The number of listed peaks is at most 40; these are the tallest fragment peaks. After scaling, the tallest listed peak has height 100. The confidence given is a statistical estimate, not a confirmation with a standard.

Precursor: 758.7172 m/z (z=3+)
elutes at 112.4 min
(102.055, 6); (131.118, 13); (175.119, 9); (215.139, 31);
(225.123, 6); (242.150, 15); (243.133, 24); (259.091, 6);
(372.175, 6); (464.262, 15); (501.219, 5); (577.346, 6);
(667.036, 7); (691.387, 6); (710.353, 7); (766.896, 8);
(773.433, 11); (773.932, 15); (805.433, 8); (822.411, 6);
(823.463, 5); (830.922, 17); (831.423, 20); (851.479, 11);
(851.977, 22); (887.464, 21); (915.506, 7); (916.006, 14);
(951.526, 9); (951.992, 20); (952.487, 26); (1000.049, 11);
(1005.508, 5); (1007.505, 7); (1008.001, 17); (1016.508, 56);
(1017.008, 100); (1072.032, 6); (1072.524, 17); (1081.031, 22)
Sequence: LQ[Deamidated]EEIQLREEAENNLAAFR
Reliability: 0.95
Competing matches: none
PTMs: deamidation on Q2
Chemical formula: C97H156N28O35
Precursor mass error: +0.4 ppm
Cleavages seen: 13 of 18
Source protein: Desmin (Des, P31001)
Position in protein: 193-211
Neutral mass: 2273.130 Da
Residues whose order the peaks leave open: R8-E10, A11-E12, A16-F18
Marked peaks: immonium E at 102.06; y(1) at 175.12; a(2) at 215.14; b(2)-H2O at 225.12; int IQ at 242.15; b(2) at 243.13; int Q[Deamidated]E at 259.09; b(3) at 372.18; y(4) at 464.26; b(4) at 501.22; y(5) at 577.35; y(6) at 691.39; y(12) 2+ at 710.35; y(13) 2+ at 766.90; y(7) at 805.43; y(14)-NH3 2+ at 822.41; y(14) 2+ at 830.92; y(14) 2+ M+1 at 831.42; y(15) 2+ at 887.46; y(16) 2+ at 951.99; y(16) 2+ M+1 at 952.49; y(9) at 1005.51; y(17)-H2O 2+ at 1007.51; y(17)-NH3 2+ at 1008.00; y(17) 2+ at 1016.51; y(17) 2+ M+1 at 1017.01; y(18)-H2O 2+ at 1072.03; y(18)-NH3 2+ at 1072.52; y(18) 2+ at 1081.03

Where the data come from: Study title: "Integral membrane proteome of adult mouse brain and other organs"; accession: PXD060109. The sample under study is from Mus musculus. Sample conditions: genotype: wild type; material: bladder; extract: integral membrane fraction (carbonate-extracted); time: adult. Protease for the digest: trypsin.